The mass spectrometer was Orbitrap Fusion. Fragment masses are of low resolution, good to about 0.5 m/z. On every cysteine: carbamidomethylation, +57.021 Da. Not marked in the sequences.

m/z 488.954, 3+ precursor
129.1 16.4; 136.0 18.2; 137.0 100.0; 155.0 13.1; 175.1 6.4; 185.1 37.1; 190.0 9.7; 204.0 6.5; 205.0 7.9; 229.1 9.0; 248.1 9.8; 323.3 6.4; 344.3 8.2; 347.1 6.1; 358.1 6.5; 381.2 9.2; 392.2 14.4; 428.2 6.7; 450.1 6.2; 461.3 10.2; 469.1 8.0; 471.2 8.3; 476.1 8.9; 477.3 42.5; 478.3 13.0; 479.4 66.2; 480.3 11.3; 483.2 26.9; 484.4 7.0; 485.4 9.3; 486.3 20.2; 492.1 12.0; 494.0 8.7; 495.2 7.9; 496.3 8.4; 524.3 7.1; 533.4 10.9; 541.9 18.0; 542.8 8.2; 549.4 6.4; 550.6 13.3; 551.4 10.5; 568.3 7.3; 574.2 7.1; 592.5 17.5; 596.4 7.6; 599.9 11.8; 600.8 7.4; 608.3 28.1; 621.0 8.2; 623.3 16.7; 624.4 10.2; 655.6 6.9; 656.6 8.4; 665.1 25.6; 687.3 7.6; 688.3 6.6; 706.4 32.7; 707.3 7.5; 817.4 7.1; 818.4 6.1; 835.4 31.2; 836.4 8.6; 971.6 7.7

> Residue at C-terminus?
That is arginine (R).

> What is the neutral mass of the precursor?
1463.840 Da, calculated as (m/z − 1.00728) × 3.

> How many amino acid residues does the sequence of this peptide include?
12 residues long.

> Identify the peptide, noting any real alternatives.
K[Label:13C(6)15N(2)]LDEK[Label:13C(6)15N(2)]ENLSAK[Label:13C(6)15N(2)]R[Label:13C(6)15N(4)]
Match confidence: confident, 99%

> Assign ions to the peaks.
y1 185.1; y3 392.2; y4 479.4; y6 706.4; y7 835.4; y8 971.6; y8 2+ 486.3; y10 2+ 608.3; y11 2+ 665.1; b8 2+ 494.0; y4-H2O 461.3; y7-H2O 817.4; y9-H2O 2+ 541.9; b3-H2O 347.1; b7-H2O 2+ 428.2; y8-H2O 2+ or b4-NH3 477.3; parent-H2O 3+ 483.2; y4 13C 480.3; y6 13C 707.3; y7 13C 836.4

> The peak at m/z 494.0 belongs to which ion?
That's b8 2+ at m/z 494.0, in other words the first 8 residues (KLDEKENL), charge 2+.

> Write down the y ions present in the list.
y1, y3, y4, y6, y7, y8, y10 and y11.

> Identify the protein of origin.
SUMO-activating enzyme subunit 2 (UBA2, Q9UBT2), residues 613 to 624.

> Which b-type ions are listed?
b8.